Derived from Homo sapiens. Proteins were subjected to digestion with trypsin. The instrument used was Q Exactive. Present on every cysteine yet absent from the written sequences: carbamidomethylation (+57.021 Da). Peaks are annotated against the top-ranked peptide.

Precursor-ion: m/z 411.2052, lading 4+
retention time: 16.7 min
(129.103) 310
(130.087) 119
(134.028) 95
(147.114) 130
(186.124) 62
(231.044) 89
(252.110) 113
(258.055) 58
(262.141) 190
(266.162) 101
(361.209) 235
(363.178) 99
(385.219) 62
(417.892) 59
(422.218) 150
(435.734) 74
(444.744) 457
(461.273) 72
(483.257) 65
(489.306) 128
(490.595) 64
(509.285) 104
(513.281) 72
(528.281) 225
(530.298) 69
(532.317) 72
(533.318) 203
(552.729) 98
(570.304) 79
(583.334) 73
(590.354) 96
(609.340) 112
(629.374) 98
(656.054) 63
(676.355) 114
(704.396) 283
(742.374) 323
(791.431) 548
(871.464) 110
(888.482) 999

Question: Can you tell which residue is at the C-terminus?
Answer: Lysine, K.

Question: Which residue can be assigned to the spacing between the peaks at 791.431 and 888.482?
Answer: The difference is 97.051, which corresponds to proline (P), residue mass 97.053.

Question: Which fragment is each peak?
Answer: y1 147.11; y2 262.14; y3 361.21; y4 489.31; y5 590.35; y6 704.40; y7 791.43; y8 888.48; y8++ 444.74; y10+++ 385.22; y1-H2O 129.10; y1-NH3 130.09; y8-NH3 871.46; y8-H2O++ 435.73; b2-NH3 258.06; int(HK) 266.16; int(PSNTK) 528.28

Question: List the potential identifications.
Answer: CNVDHKPSNTKVDK (confidence 99%)

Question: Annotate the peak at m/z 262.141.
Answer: The peak at m/z 262.141 comes from y2, that is, the last 2 residues (DK), charge 1+.

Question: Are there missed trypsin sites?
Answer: missed=1; after K11.